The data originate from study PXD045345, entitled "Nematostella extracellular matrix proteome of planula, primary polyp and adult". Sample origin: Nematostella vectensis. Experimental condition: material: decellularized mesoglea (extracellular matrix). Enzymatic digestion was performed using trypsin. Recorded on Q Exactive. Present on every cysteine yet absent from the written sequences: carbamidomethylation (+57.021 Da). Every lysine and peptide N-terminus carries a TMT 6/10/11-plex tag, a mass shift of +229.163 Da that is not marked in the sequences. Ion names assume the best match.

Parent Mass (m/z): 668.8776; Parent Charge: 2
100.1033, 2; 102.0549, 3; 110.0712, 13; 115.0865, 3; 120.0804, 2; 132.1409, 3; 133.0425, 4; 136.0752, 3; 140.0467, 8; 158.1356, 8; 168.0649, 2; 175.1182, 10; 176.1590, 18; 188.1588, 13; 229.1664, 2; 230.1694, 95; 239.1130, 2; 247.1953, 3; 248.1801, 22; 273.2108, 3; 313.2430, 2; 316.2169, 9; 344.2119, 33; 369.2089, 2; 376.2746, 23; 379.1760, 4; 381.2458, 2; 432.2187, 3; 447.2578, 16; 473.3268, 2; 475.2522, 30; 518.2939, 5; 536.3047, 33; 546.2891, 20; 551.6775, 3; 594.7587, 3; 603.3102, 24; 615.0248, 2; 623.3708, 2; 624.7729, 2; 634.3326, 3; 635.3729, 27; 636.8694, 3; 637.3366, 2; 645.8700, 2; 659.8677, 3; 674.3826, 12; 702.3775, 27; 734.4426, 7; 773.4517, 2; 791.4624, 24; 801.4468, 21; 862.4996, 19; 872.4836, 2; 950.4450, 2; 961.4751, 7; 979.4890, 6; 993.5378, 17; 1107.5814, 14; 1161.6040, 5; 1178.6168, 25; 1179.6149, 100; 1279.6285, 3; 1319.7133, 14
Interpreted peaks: 376.2746 y1 | 536.3047 y2 | 635.3729 y3 | 734.4426 y4 | 791.4624 y5 | 862.4996 y6 | 993.5378 y7 | 344.2119 b1 | 475.2522 b2 | 546.2891 b3 | 603.3102 b4 | 702.3775 b5 | 801.4468 b6 | 961.4751 b7 | 316.2169 a1 | 447.2578 a2 | 518.2939 a3 | 674.3826 a5 | 773.4517 a6 | 659.8677 prec-H2O^2+ | 133.0425 imm. C(cam) | 230.1694 cleaved tag
Shortlist:
  NMAGVVCK	very strong
Theoretical neutral mass: 1335.7409 Da
Mass error: -0.2 ppm
Intensity explained: 58%
Backbone bonds with an ion: 7 of 7
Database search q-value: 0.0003
Protein match: SRCR domain-containing protein (NEMVEDRAFT_v1g230058, A7SEY1)
Residues: 298-305
Precursor neutral mass: 1335.741 Da
Residues the ladder does not order: none